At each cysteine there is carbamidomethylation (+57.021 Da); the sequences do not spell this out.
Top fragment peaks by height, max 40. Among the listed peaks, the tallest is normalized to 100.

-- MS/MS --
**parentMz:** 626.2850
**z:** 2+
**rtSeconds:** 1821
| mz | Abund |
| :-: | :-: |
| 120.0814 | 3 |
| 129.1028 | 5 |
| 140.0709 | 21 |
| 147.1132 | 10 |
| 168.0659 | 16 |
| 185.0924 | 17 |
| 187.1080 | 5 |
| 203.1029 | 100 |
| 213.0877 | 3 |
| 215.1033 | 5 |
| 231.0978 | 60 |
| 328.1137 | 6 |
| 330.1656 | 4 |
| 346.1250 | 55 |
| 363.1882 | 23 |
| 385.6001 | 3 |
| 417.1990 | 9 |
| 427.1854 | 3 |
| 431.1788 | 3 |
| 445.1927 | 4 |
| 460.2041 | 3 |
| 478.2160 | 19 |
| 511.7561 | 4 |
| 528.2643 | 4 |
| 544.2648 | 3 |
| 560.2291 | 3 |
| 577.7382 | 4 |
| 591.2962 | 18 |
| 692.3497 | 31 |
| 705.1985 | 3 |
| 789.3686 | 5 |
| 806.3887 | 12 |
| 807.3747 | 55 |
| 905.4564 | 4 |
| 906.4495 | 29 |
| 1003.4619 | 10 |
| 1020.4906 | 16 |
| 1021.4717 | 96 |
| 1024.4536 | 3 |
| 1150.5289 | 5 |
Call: TEDVN[+0.9840]TLDSEK
ID confidence: near certain
Close rivals: none
Chemical formula: C50H82N12O25; Calculated monoisotopic mass: 1250.5514 Da; Mass error: +3.2 ppm; Share of listed intensity explained: 82%; Protein: Serine/threonine-protein phosphatase 6 regulatory ankyrin repeat subunit B (ANKRD44, Q8N8A2); Taxon: Homo sapiens; Precursor neutral mass: 1250.555 Da
Interpreted peaks: 203.1029 (a2), 1021.4717 (y9), 231.0978 (b2), 807.3747 (y7), 346.1250 (b3), 692.3497 (y6), 906.4495 (y8), 363.1882 (y3), 478.2160 (y4), 591.2962 (y5), 1003.4619 (y9-H2O), 147.1132 (y1), 417.1990 (a4), 328.1137 (b3-H2O), 129.1028 (y1-H2O), 789.3686 (y7-H2O), 187.1080 (internal DV-CO), 215.1033 (internal DV), 445.1927 (b4), 330.1656 (internal N[+0.9840]TL), 213.0877 (b2-H2O), 460.2041 (y4-H2O), 431.1788 (internal DVN[+0.9840]T), 427.1854 (b4-H2O)

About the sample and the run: This one is from Homo sapiens. Proteins were proteolysed with trypsin. Precursors were fragmented using HCD.